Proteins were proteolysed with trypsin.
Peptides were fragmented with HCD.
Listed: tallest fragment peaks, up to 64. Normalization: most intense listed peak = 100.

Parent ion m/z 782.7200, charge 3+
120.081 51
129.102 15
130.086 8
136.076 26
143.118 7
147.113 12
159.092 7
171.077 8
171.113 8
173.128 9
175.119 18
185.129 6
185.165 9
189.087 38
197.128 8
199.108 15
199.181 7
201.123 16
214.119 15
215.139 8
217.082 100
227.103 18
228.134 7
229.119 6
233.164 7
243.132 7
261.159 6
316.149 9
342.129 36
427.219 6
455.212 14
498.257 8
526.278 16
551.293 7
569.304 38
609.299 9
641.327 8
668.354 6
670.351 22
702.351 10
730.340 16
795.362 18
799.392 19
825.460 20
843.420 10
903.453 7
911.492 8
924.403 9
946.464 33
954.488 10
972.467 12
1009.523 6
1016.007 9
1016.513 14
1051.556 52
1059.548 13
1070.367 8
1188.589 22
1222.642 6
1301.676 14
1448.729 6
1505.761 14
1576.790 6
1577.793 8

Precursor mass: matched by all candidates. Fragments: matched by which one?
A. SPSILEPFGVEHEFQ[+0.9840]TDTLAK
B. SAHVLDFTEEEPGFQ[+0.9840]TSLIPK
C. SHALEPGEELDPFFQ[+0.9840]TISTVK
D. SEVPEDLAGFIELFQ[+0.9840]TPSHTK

D. The b and y ion matches total 1 for A, 2 for B, 1 for C and 14 for D.

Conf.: 99%
Peaks accounted for: 217.08 is b(2), 120.08 is imm. F, 569.30 is y(5), 189.09 is a(2), 342.13 is internal PED, 946.46 is y(8), 670.35 is y(6), 1188.59 is y(10), 799.39 is y(7), 227.10 is internal PE, 201.12 is internal EV-CO, 129.10 is y(1)-H2O, 199.11 is internal TP, 1016.51 is y(18)^2 13C, 1301.68 is y(11), 455.21 is internal EVPE, 1505.76 is y(13), 1059.55 is y(9), 147.11 is y(1), 1016.01 is y(18)^2, 316.15 is b(3), 215.14 is internal IE-CO, 1577.79 is y(14) 13C, 171.11 is internal TP-CO, 197.13 is internal VP, 130.09 is y(1)-NH3, 243.13 is internal IE, 233.16 is internal FI-CO, 551.29 is y(5)-H2O, 229.12 is internal EV, 185.13 is internal LA, 261.16 is internal FI, 1448.73 is y(12), 1576.79 is y(14)